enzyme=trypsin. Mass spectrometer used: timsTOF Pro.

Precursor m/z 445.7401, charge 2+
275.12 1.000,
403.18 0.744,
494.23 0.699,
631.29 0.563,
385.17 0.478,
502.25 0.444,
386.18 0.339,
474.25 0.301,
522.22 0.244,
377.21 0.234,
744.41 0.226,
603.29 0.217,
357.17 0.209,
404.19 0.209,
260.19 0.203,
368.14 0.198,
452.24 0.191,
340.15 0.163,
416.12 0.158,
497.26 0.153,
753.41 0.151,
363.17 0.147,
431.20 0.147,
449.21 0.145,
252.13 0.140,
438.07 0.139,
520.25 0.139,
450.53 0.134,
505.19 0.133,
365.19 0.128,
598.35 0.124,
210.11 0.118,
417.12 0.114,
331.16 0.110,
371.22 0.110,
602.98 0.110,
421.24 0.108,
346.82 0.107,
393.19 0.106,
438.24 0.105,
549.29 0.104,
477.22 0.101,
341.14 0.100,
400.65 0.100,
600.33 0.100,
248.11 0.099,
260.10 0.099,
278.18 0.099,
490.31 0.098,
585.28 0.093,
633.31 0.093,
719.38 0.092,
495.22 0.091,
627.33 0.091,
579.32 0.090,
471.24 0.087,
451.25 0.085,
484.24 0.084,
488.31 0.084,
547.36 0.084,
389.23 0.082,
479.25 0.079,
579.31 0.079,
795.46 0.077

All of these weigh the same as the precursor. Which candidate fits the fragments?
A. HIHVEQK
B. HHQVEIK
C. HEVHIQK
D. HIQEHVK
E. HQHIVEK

Select B (HHQVEIK). Per candidate, the matched b and y ions number 2 for A, 9 for B, 3 for C, 2 for D and 4 for E.

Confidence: 0.90
Matched peaks:
260.19	y2
275.12	b2
357.17	int(QVE)
365.19	int(HQV)
371.22	y3-H2O
377.21	y6²⁺
385.17	b3-H2O
389.23	y3
403.18	b3
474.25	a4
484.24	b4-H2O
488.31	y4
494.23	int(HQVE)
502.25	b4
598.35	y5-H2O
603.29	a5
631.29	b5
753.41	y6